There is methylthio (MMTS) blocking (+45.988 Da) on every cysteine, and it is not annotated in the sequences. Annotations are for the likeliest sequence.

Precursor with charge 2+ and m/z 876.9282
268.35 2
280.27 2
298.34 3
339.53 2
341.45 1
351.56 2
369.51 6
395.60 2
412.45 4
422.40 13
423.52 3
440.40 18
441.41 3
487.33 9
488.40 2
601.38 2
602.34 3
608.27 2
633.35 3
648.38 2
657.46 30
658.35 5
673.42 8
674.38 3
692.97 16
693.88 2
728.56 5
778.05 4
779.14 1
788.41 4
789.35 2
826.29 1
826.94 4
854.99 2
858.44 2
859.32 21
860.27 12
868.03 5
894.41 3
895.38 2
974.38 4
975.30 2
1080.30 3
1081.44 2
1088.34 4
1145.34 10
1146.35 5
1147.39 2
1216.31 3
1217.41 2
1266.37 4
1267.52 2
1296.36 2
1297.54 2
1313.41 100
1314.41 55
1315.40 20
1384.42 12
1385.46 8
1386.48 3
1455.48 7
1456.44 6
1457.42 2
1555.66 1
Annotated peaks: 422.40 = b5-H2O, 423.52 = b5-H2O isotope, 440.40 = b5, 441.41 = b5 isotope, 487.33 = y4, 488.40 = y4 isotope, 602.34 = y5, 608.27 = b7, 657.46 = y13^2+, 673.42 = y6, 674.38 = y6 isotope, 692.97 = y14^2+, 778.05 = y16^2+, 788.41 = y7, 789.35 = y7 isotope, 859.32 = y8, 860.27 = y8 isotope, 868.03 = p-H2O^2+, 894.41 = b10, 895.38 = b10 isotope, 974.38 = y9, 975.30 = y9 isotope, 1080.30 = b12, 1081.44 = b12 isotope, 1088.34 = y10, 1145.34 = y11, 1146.35 = y11 isotope, 1216.31 = y12, 1217.41 = y12 isotope, 1266.37 = b14, 1267.52 = b14 isotope, 1296.36 = y13-NH3, 1297.54 = y13-NH3 isotope, 1313.41 = y13, 1314.41 = y13 isotope, 1384.42 = y14, 1385.46 = y14 isotope, 1455.48 = y15, 1456.44 = y15 isotope
Interpretation: TPVAAPAGNDADADLQAR, probability 99%
PTMs: none
Molecular formula: C72H117N23O28
Precursor mass error: -1.1 ppm
Matched intensity: 83%
Bond coverage: 13 of 17
Protein: Charged multivesicular body protein 2a (BEMITA_LOCUS9463, A0A9P0AE33)
Position in protein: 197-214
Organism: Bemisia tabaci
Precursor neutral mass: 1751.842 Da
Residues whose order the peaks leave open: T1-P2, L15-R18

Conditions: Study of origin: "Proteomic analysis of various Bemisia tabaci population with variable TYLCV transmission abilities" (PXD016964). Source organism: Bemisia tabaci. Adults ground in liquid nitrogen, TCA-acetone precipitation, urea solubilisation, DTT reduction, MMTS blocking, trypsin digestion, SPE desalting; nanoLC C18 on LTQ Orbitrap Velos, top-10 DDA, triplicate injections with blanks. Recorded for this sample: material: whole adult insects; medium: cotton seedlings. Digestion: trypsin. Instrument for these spectra: LTQ Orbitrap Velos. Fragments were measured at unit resolution, so match them within 0.5 m/z.